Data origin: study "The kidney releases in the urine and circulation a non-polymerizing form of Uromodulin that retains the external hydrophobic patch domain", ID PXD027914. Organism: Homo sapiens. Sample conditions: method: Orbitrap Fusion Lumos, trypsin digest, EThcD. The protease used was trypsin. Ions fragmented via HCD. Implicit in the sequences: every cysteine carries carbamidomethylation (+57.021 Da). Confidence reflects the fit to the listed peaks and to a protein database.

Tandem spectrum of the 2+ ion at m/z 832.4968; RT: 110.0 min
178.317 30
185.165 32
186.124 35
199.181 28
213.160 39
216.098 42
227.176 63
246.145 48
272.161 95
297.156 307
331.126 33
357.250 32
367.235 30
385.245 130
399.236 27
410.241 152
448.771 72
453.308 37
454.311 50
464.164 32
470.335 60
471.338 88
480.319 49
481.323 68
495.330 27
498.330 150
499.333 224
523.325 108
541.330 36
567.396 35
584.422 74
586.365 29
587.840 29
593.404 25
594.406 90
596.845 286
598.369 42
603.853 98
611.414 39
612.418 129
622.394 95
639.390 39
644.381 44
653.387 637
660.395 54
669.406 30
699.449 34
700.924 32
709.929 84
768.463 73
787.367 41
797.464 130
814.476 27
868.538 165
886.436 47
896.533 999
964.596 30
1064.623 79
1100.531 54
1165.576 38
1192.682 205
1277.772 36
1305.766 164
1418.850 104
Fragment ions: 246.15 -> y3 | 768.46 -> y8 | 598.37 -> b6 | 669.41 -> b7 | 797.46 -> b8 | 399.24 -> b8++ | 896.53 -> b9 | 448.77 -> b9++ | 1064.62 -> b11 | 1192.68 -> b12 | 596.85 -> b12++ | 1305.77 -> b13 | 653.39 -> b13++ | 1418.85 -> b14 | 709.93 -> b14++ | 587.84 -> b12-H2O++ | 644.38 -> b13-H2O++ | 700.92 -> b14-H2O++ | 868.54 -> a9 | 1277.77 -> a13 | 185.17 -> internal LV-CO | 199.18 -> internal LL-CO | 213.16 -> internal LV | 227.18 -> internal LL | 297.16 -> internal PAQ | 410.24 -> internal PAQL | 523.33 -> internal PAQLL | 622.39 -> internal PAQLLV
Rank 1: RLTVGAAQVPAQLLVGA
Confidence: confident, 99%
Chemical formula: C74H130N22O21; Precursor error: +0.6 ppm; Bond coverage: 8 of 16; Source protein: Monocyte differentiation antigen CD14 (CD14, P08571); Location: 93-109; Cleavage: one end was not made by the enzyme